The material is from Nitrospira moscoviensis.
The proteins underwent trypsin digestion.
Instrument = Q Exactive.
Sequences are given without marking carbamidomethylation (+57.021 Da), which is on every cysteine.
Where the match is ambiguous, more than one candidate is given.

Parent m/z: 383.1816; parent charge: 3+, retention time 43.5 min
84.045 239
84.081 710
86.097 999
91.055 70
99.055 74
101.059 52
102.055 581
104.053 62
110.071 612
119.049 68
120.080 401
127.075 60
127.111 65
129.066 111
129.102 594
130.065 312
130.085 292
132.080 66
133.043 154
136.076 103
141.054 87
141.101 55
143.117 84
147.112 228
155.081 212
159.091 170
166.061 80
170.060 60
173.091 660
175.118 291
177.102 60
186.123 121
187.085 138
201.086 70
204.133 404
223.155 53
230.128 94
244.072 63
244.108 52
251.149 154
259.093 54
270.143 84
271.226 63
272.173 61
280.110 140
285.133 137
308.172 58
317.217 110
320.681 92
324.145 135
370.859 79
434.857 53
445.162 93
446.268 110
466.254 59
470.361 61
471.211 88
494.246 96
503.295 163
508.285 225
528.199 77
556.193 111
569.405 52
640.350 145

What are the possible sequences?
AECFHWLGK
Certainty: 0.99
Alternatives: -

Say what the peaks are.
- 84.05: immonium E-H2O
- 84.08: immonium K-NH3
- 86.10: immonium L/I
- 102.06: immonium E
- 110.07: immonium H
- 120.08: immonium F
- 129.10: y(1)-H2O
- 130.09: y(1)-NH3
- 133.04: immonium C(cam)
- 147.11: y(1)
- 159.09: immonium W
- 173.09: a(2)
- 186.12: y(2)-H2O
- 201.09: b(2)
- 204.13: y(2)
- 317.22: y(3)
- 320.68: y(5)++
- 445.16: internal-CFH
- 471.21: internal-FHW
- 494.25: internal-HWLG
- 503.30: y(4)
- 640.35: y(5)

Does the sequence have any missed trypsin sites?
No, none.